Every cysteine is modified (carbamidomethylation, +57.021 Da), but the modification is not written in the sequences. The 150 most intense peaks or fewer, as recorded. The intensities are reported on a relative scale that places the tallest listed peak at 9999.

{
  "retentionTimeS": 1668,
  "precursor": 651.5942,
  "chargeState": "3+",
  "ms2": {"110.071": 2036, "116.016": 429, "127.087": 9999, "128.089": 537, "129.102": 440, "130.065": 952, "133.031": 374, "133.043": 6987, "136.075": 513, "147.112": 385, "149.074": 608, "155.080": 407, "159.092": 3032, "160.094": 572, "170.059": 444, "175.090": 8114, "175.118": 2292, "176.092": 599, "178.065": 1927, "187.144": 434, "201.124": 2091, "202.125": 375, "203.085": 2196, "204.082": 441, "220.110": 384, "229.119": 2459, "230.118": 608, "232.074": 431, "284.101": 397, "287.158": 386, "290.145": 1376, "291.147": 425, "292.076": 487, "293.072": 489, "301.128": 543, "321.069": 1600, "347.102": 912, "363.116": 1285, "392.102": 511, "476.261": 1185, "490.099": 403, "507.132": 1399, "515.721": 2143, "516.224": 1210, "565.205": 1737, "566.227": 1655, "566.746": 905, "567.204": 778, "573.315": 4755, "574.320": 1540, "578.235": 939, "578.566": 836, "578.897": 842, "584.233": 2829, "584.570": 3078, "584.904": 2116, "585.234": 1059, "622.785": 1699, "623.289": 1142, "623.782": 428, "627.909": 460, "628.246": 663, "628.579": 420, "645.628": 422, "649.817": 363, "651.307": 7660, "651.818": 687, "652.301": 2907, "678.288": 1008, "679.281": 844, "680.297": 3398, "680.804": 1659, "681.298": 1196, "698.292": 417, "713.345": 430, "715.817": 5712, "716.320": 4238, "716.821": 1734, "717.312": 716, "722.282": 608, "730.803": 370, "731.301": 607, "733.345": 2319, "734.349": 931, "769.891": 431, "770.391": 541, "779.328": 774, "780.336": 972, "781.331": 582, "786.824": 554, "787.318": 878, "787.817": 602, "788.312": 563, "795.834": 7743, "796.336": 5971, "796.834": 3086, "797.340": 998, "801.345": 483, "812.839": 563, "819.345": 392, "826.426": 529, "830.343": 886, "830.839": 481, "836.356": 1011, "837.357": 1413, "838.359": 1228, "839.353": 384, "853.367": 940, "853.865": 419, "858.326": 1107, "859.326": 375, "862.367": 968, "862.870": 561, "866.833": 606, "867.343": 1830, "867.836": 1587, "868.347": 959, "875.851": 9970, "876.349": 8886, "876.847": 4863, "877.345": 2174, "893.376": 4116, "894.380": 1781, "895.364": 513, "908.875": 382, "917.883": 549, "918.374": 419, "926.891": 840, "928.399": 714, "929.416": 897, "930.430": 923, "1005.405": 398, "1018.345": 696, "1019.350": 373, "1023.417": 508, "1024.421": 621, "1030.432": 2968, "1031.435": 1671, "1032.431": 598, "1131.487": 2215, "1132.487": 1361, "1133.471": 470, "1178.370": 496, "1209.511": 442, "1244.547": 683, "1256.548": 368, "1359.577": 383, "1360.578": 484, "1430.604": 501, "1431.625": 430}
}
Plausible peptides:
- AMCCADLTHCCPPGFR (99%)
Calculated mass: 1951.7620 Da
Mass error: -0.6 ppm
Precursor neutral mass: 1951.761 Da
Explained peaks: {"175.118": "y1+", "476.261": "y4+", "573.315": "y5+", "287.158": "y5++", "733.345": "y6+", "893.376": "y7+", "1030.432": "y8+", "515.721": "y8++", "1131.487": "y9+", "1244.547": "y10+", "622.785": "y10++", "1359.577": "y11+", "680.297": "y11++", "715.817": "y12++", "795.834": "y13++", "875.851": "y14++", "584.233": "y14+++", "203.085": "b2+", "363.116": "b3+", "230.118": "y4-NH3++", "786.824": "y13-H2O++", "787.318": "y13-NH3++", "866.833": "y14-H2O++", "867.343": "y14-NH3++", "175.090": "a2+", "127.087": "int PG-CO", "155.080": "int PG", "201.124": "int DL-CO", "204.082": "int CA-CO", "229.119": "int DL", "232.074": "int CA", "292.076": "int MC", "293.072": "int CC-CO", "321.069": "int CC", "347.102": "int CAD", "392.102": "int CCA", "507.132": "int CCAD", "110.071": "immonium H", "133.043": "immonium C(cam)", "128.089": "int PG-CO isotope", "176.092": "a2+ isotope", "202.125": "int DL-CO isotope", "516.224": "y8++ isotope", "574.320": "y5+ isotope", "584.570": "y14+++ isotope", "584.904": "y14+++ 2nd isotope", "585.234": "y14+++ 3rd isotope", "623.289": "y10++ isotope", "680.804": "y11++ isotope", "716.320": "y12++ isotope", "716.821": "y12++ 2nd isotope", "734.349": "y6+ isotope", "787.817": "y13-NH3++ isotope", "788.312": "y13-NH3++ 2nd isotope", "796.336": "y13++ isotope", "796.834": "y13++ 2nd isotope", "797.340": "y13++ 3rd isotope", "876.349": "y14++ isotope", "876.847": "y14++ 2nd isotope", "877.345": "y14++ 3rd isotope", "894.380": "y7+ isotope", "1031.435": "y8+ isotope", "1032.431": "y8+ 2nd isotope", "1132.487": "y9+ isotope", "1360.578": "y11+ isotope"}

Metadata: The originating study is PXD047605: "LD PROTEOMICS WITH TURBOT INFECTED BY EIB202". The sample material stems from Scophthalmus maximus. enzyme=trypsin. The instrument in this experiment was Q Exactive HF; ions were fragmented by HCD.